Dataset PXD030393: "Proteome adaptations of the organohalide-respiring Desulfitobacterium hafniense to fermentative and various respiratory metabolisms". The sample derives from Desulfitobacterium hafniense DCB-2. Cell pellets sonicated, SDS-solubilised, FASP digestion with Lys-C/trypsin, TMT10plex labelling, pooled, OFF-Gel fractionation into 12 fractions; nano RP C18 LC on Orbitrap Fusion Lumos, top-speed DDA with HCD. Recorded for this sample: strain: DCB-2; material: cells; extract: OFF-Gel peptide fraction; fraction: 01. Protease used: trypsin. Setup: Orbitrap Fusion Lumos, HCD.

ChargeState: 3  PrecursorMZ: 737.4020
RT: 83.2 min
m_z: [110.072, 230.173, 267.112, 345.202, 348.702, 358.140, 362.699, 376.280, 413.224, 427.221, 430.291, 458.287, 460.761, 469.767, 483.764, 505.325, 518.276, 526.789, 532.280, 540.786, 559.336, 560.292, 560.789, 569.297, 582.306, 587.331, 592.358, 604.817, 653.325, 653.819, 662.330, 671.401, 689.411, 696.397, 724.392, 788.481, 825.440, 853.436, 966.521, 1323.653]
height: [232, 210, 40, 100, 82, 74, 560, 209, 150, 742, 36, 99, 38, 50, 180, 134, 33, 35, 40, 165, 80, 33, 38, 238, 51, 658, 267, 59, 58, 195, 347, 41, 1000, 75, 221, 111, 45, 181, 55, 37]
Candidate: [TMT6plex]-DLEHELNGADVVPSEK[TMT6plex] (0.99)
Precursor mass error: +9.5 ppm | Cleavages seen: 15 of 15 | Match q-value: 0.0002 | Protein match: GreA/GreB family elongation factor (Dhaf_4883, B8G0E1) | Neutral mass: 2209.184 Da | Order taken from the database: none
Assigned peaks: imm. H 110.07, tag ion 230.17, int EH 267.11, b1 345.20, int NGAD 358.14, b4²⁺ 362.70, y1 376.28, b5²⁺ 427.22, a2 430.29, b2 458.29, b6²⁺ 483.76, y2 505.33, b7²⁺ 540.79, a3 559.34, b8-H2O²⁺ 560.29, b8-NH3²⁺ 560.79, b8²⁺ 569.30, b3 587.33, y3 592.36, b9²⁺ 604.82, b10-H2O²⁺ 653.33, b10-NH3²⁺ 653.82, b10²⁺ 662.33, y4-H2O 671.40, y4 689.41, a4 696.40, b4 724.39, y5 788.48, a5 825.44, b5 853.44, b6 966.52, b10 1323.65